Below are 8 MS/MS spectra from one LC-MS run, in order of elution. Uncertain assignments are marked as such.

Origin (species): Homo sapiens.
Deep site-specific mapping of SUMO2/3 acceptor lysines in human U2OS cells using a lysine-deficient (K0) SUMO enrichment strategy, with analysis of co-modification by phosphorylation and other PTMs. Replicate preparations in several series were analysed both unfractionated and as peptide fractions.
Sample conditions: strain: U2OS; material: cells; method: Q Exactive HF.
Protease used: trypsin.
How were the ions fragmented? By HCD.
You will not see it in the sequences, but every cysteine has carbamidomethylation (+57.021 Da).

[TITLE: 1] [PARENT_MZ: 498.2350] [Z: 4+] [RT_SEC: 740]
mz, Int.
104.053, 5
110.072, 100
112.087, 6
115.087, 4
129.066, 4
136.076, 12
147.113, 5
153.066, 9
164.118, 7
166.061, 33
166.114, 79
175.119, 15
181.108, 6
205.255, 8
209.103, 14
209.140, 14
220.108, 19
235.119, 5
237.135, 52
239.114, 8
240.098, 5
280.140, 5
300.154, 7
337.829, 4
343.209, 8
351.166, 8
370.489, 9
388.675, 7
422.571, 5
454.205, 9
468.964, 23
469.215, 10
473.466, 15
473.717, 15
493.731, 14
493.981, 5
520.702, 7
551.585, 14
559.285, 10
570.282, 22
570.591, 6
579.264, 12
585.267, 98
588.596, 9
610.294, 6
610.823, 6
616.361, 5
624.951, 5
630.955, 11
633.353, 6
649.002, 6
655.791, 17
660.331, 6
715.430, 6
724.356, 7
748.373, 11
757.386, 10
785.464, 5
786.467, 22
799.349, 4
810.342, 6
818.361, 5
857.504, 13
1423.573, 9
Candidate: VHTGERPFACTQCDRR - 90%
Molecular formula: C80H128N30O26S2 | Intensity explained: 52% | Order taken from the database: G4-R6, P7-D14
Assignments:
y1 175.119
y2++ 166.114
y10++ 655.791
y13+++ 551.585
y14+++ 585.267
y15+++ 630.955
y15++++ 473.466
b2 237.135
y6-NH3 818.361
a2 209.140
precursor-H2O++++ 493.731
precursor-NH3++++ 493.981
internal HT 239.114
Imm-H 110.072
Imm-R-NH3 112.087
y15++++ isotope 473.717

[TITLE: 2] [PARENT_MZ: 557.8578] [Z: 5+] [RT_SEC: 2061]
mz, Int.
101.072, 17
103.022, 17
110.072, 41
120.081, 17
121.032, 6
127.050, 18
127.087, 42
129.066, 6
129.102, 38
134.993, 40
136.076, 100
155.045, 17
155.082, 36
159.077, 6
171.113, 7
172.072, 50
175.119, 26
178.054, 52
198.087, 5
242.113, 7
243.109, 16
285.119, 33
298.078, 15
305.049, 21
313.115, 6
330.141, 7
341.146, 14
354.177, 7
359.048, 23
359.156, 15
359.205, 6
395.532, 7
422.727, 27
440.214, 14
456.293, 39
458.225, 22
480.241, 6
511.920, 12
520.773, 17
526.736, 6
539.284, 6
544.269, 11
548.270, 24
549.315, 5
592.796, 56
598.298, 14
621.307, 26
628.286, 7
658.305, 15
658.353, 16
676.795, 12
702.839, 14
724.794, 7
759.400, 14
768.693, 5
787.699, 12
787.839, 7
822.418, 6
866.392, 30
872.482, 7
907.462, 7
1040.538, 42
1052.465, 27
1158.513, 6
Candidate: GNASPGAATHDSLSDYGPQDSRPTPMR - 90%
Molecular formula: C114H177N37O43S | Intensity explained: 36% | Order taken from the database: G1-N2, P5-D15, S21-M26
Assignments:
y1 175.119
y7++ 422.727
y8++ 480.241
y9++ 544.269
y10++ 592.796
y10+++ 395.532
y11++ 621.307
y12++ 702.839
b2 172.072
b3 243.109
b4 330.141
b2-NH3 155.045
b4-NH3 313.115
internal SPG 242.113
internal PQD 341.146
Imm-Q 101.072
Imm-H 110.072
Imm-Y 136.076

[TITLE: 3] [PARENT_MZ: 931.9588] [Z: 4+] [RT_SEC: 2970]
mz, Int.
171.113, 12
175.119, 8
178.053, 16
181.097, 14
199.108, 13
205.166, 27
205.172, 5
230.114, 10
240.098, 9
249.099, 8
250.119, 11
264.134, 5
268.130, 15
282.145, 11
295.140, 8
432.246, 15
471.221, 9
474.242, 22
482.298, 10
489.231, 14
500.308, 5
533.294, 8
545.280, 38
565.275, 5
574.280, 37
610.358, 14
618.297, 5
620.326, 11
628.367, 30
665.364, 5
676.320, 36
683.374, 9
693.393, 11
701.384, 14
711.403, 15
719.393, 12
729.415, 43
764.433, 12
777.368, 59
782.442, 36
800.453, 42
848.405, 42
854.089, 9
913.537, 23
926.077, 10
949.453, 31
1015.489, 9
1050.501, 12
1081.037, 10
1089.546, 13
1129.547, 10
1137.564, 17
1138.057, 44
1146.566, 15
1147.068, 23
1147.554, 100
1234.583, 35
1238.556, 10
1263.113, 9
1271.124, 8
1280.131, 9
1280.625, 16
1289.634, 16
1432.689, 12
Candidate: QHSNPGHAGPFPVVSVHNTTINPTSPTTATMANANR as its M+1 isotope - 75%; alternatively QHSNPGHAGPFPVVSVHNTTIN(deam)PTSPTTATMANANR - 10%; alternatively anything else - 15%
A deamidated peptide is hard to tell from a heavier isotope of the unmodified one.
Assignments for the leading candidate:
y1 175.119
y4 474.242
y5 545.280
y6 676.320
y7 777.368
y8 848.405
y9 949.453
y10 1050.501
y11 1147.554
y11++ 574.280
y12 1234.583
y14 1432.689
b21++ 1089.546
b22++ 1146.566
y11-H2O 1129.547
y11-H2O++ 565.275
b2-NH3 249.099
b21-NH3++ 1081.037
b22-H2O++ 1137.564
b22-NH3++ 1138.057
b25-H2O++ 1280.131
b25-NH3++ 1280.625
internal PT-CO 171.113
internal PT-H2O 181.097
internal PT 199.108
internal PVVSV 482.298
b22++ isotope 1147.068

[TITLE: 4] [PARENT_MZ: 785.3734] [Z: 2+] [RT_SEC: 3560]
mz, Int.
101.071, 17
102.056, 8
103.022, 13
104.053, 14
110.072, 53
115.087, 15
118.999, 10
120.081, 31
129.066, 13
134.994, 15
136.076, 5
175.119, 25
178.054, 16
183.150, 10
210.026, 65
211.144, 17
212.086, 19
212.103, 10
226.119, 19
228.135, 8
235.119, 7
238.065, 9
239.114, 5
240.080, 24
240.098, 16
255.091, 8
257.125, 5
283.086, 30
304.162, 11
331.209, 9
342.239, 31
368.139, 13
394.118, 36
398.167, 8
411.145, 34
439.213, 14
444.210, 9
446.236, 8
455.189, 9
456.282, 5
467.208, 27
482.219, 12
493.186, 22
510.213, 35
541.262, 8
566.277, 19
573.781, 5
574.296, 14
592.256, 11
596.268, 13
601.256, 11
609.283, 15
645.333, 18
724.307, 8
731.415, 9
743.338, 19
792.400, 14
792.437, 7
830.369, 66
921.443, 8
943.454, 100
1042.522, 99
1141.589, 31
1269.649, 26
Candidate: (carb)-CPQVVISFYEER - 99%
Molecular formula: C69H104N18O22S | Intensity explained: 47% | Order taken from the database: C1-P2, Y9-E10
Assignments:
y1 175.119
y2 304.162
y4 596.268
y5 743.338
y6 830.369
y7 943.454
y8 1042.522
y9 1141.589
y10 1269.649
b2-H2O 283.086
b3-H2O 411.145
b4-H2O 510.213
b5-H2O 609.283
internal PQ 226.119
internal QV 228.135
Imm-Q 101.071
Imm-E 102.056
Imm-F 120.081
Imm-Y 136.076

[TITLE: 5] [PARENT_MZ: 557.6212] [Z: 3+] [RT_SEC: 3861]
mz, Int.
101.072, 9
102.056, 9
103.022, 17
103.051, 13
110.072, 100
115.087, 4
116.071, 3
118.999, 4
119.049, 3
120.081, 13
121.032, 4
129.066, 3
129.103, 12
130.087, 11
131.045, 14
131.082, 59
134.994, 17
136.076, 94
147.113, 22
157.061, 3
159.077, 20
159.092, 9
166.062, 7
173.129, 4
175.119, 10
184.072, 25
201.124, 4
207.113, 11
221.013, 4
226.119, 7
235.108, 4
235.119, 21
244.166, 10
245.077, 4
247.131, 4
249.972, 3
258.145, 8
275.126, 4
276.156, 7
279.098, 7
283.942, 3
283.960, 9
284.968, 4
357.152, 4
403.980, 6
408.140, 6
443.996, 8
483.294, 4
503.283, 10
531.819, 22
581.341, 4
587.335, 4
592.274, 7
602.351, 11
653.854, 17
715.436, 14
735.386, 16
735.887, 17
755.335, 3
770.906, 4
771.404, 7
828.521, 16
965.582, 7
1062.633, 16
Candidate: (carb)-SAYDEPHLLVNIEK - 99%
Molecular formula: C74H115N19O25 | Intensity explained: 66% | Order taken from the database: D4-E5, N11-I12
Assignments:
y1 147.113
y2 276.156
y4 503.283
y5 602.351
y6 715.436
y7 828.521
y8 965.582
y8++ 483.294
y9 1062.633
y9++ 531.819
y11++ 653.854
y12++ 735.386
y13++ 770.906
b1 131.045
y1-H2O 129.103
y1-NH3 130.087
y2-H2O 258.145
y10-H2O++ 587.335
b2-H2O 184.072
a1 103.051
internal AY-CO 207.113
internal AY 235.108
internal PH 235.119
internal DE 245.077
internal YD 279.098
internal YDE 408.140
Imm-E 102.056
Imm-H 110.072
Imm-Y 136.076
y12++ isotope 735.887
y13++ isotope 771.404

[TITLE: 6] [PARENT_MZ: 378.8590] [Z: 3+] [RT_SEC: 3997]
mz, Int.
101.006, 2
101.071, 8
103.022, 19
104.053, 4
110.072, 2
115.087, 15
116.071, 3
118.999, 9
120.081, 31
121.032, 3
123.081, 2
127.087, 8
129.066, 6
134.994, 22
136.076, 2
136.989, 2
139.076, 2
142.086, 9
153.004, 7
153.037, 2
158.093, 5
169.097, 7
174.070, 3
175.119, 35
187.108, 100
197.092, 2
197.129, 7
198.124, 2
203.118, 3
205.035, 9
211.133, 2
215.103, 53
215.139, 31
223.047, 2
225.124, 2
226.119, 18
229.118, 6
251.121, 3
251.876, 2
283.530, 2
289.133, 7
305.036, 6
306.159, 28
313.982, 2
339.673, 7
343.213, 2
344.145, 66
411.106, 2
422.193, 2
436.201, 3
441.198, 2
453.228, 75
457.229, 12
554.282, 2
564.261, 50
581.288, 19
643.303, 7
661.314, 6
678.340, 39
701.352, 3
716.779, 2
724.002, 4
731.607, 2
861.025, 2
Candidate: DVEIPQFMR - 99%
Molecular formula: C50H79N13O15S | Intensity explained: 72% | Order taken from the database: D1-V2
Assignments:
y1 175.119
y2 306.159
y3 453.228
y4 581.288
y5 678.340
y5++ 339.673
b2 215.103
b3 344.145
b4 457.229
b5 554.282
y1-NH3 158.093
y2-NH3 289.133
y3-NH3 436.201
y4-NH3 564.261
y5-NH3 661.314
b2-H2O 197.092
a2 187.108
internal PQ-CO 198.124
internal PQ 226.119
internal VE 229.118
Imm-Q 101.071
Imm-M 104.053
Imm-F 120.081

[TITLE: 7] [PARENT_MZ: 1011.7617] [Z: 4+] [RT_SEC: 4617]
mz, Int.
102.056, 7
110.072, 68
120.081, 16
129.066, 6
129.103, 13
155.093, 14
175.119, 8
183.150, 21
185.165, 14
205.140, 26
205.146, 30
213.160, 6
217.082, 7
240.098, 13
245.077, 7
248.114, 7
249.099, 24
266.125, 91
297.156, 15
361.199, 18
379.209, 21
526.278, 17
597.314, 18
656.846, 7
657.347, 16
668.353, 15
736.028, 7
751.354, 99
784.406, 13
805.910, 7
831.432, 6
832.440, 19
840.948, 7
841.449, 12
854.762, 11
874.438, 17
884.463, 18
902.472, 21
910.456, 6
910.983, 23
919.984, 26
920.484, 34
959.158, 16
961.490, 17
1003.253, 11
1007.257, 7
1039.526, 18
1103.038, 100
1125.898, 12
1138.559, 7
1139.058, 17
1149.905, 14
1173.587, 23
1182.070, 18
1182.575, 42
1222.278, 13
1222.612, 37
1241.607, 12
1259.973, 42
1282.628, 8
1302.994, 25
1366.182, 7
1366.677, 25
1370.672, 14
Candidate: HQLFAAPYRDLPASLSAPMSAAHQLQAMHAQSAELQR as its M+1 isotope - 90%
Molecular formula: C176H276N54O52S2 | Intensity explained: 68% | Order taken from the database: H1-Q2, P7-L11, P12-S14, P18-A22, Q24-Q26, A27-M28, Q31-Q36
Assignments:
y1 175.119
y7 831.432
y8 902.472
y9 1039.526
y11 1241.607
y14++ 805.910
y15++ 874.438
y20++ 1103.038
y21++ 1138.559
y22++ 1182.070
y26++ 1366.182
y31+++ 1125.898
y34+++ 1222.278
y35+++ 1259.973
b2 266.125
b3 379.209
b4 526.278
b5 597.314
b6 668.353
b11++ 656.846
b14++ 784.406
b15++ 840.948
b16++ 884.463
b17++ 919.984
b2-H2O 248.114
b2-NH3 249.099
b3-H2O 361.199
b8-H2O 910.456
b10-NH3 1182.575
b15-NH3++ 832.440
b17-H2O++ 910.983
precursor-NH3++++ 1007.257
Imm-E 102.056
Imm-H 110.072
Imm-F 120.081
b11++ isotope 657.347
b15++ isotope 841.449
b17++ isotope 920.484
y21++ isotope 1139.058
y34+++ isotope 1222.612
y26++ isotope 1366.677

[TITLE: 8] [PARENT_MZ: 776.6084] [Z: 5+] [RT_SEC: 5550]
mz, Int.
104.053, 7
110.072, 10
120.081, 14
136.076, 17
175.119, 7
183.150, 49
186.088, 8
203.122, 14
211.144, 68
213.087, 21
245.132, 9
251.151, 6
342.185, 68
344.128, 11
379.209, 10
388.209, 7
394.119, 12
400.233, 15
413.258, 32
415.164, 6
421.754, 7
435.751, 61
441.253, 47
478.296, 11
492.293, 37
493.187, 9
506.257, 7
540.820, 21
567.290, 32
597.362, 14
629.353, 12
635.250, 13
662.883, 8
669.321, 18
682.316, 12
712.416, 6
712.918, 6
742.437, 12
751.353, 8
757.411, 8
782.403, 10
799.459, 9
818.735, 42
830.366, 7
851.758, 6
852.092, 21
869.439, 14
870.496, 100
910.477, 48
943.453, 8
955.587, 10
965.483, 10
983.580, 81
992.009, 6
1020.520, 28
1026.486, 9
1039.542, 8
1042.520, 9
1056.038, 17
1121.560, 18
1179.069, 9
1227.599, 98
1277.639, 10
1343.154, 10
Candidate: LHHLQLGALPLMVPDM(ox)AGYPHIRYISSGLDGTSFR - 85%; alternatively anything else - 15%
Molecular formula: C175H272N48O48S2 | Intensity explained: 49% | Order taken from the database: L1-H2, L4-Q5, P14-I25, S26-L29, G31-F34
Assignments:
y1 175.119
y5 567.290
y6 682.316
y10 1026.486
b2 251.151
b3 388.209
b5 629.353
b6 742.437
b7 799.459
b7++ 400.233
b8 870.496
b8++ 435.751
b9 983.580
b9++ 492.293
b10++ 540.820
b11++ 597.362
b12++ 662.883
b13++ 712.416
y11-H2O 1121.560
a9 955.587
internal PLM 342.185
internal HLQ 379.209
internal PLMV 441.253
Imm-M 104.053
Imm-H 110.072
Imm-F 120.081
Imm-Y 136.076
b13++ isotope 712.918